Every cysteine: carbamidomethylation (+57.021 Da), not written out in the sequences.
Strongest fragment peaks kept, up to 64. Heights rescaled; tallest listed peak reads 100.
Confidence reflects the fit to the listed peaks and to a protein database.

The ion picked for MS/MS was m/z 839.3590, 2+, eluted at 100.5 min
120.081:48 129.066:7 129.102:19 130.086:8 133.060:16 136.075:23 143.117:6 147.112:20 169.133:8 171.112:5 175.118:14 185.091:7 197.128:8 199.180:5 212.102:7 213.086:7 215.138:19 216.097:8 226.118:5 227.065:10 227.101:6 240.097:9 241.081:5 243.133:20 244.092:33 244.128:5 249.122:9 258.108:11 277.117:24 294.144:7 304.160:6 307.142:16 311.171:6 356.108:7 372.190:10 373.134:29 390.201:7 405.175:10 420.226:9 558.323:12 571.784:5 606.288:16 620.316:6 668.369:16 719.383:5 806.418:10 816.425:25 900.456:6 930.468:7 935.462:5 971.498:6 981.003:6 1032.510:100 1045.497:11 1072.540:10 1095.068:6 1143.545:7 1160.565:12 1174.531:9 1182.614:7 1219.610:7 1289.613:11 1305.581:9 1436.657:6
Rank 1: DQEMEDNPLGELCK (confidence 0.99)
Chemical formula: C67H108N18O28S2
Calculated monoisotopic mass: 1676.7022 Da
Share of listed intensity explained: 30%
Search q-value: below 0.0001
Protein: 1-phosphatidylinositol 4,5-bisphosphate phosphodiesterase gamma (plcg2, A0A671USD7)
Position in protein: 825-838
Organism: Sparus aurata
Neutral mass: 1676.703 Da
Peak assignments:
120.081 48 unassigned
129.066 7 unassigned
129.102 19 y1-H2O
130.086 8 y1-NH3
133.060 16 unassigned
136.075 23 unassigned
143.117 6 unassigned
147.112 20 y1
169.133 8 unassigned
171.112 5 unassigned
175.118 14 unassigned
185.091 7 unassigned
197.128 8 unassigned
199.180 5 unassigned
212.102 7 unassigned
213.086 7 unassigned
215.138 19 unassigned
216.097 8 a2
226.118 5 unassigned
227.065 10 b2-NH3
227.101 6 unassigned
240.097 9 unassigned
241.081 5 unassigned
243.133 20 unassigned
244.092 33 b2
244.128 5 unassigned
249.122 9 unassigned
258.108 11 unassigned
277.117 24 unassigned
294.144 7 unassigned
304.160 6 unassigned
307.142 16 y2
311.171 6 unassigned
356.108 7 b3-NH3
372.190 10 unassigned
373.134 29 b3
390.201 7 unassigned
405.175 10 unassigned
420.226 9 y3
558.323 12 unassigned
571.784 5 unassigned
606.288 16 y5
620.316 6 unassigned
668.369 16 unassigned
719.383 5 unassigned
806.418 10 unassigned
816.425 25 y7
900.456 6 unassigned
930.468 7 y8
935.462 5 unassigned
971.498 6 unassigned
981.003 6 unassigned
1032.510 100 unassigned
1045.497 11 y9
1072.540 10 unassigned
1095.068 6 unassigned
1143.545 7 unassigned
1160.565 12 unassigned
1174.531 9 y10
1182.614 7 unassigned
1219.610 7 unassigned
1289.613 11 unassigned
1305.581 9 y11
1436.657 6 unassigned
Further peaks fit a co-eluting peptide: EIFEQPESVVNTMR (2+, m/z 839.91): y1 175.118, b2 243.133, b3 390.201, y5 620.316, y6 719.383, y7 806.418, y8 935.462, y9 1032.510, y10 1160.565, y11 1289.613

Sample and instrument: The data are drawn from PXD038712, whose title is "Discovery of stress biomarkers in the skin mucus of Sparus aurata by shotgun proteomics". Sample: Sparus aurata. The proteins underwent trypsin digestion. MS instrument: Q Exactive.